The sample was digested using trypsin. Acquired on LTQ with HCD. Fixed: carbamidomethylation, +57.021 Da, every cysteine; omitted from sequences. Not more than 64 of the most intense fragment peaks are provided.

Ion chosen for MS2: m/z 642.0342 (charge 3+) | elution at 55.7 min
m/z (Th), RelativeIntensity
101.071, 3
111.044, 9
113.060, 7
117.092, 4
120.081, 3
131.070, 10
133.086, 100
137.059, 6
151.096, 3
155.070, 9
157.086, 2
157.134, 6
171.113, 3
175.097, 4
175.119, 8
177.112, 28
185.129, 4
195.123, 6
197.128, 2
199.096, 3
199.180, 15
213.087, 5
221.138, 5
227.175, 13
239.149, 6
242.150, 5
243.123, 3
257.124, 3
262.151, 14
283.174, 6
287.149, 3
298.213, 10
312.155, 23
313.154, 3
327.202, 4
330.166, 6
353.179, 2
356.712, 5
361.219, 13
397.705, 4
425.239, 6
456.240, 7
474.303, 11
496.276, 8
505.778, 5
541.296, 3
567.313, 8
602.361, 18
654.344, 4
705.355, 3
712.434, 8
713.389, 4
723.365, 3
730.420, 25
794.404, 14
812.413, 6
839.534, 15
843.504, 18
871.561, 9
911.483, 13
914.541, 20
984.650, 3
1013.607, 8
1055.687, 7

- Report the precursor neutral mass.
  1923.081 Da. Working: subtract the proton mass 1.00728 from the m/z, then multiply by 3.

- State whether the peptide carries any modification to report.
  No, none.

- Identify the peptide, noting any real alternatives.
  DPVLAASSAVVALQQIVSR, confident, 99%

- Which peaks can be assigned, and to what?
  175.119 = y1 +R | 262.151 = y2 +S | 361.219 = y3 +V | 474.303 = y4 +I | 602.361 = y5 +Q | 730.420 = y6 +Q | 843.504 = y7 +L | 914.541 = y8 +A | 1013.607 = y9 +V | 213.087 = b2 +DP | 312.155 = b3 +V | 425.239 = b4 +L | 496.276 = b5 +A | 567.313 = b6 +A | 654.344 = b7 +S | 812.413 = b9 +SA | 911.483 = b10 +V | 713.389 = y6-NH3 | 356.712 = y6-H2O++ | 723.365 = b8-H2O | 794.404 = b9-H2O | 101.071 = immonium Q

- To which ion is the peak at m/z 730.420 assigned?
  At m/z 730.420 the ion is y6, which denotes the last 6 residues (QQIVSR), charge 1+.

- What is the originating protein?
  IAA-amino acid hydrolase ILR1 (ILR1, P54968), residues 241 to 259; the same sequence is also encoded elsewhere (other genes: 4).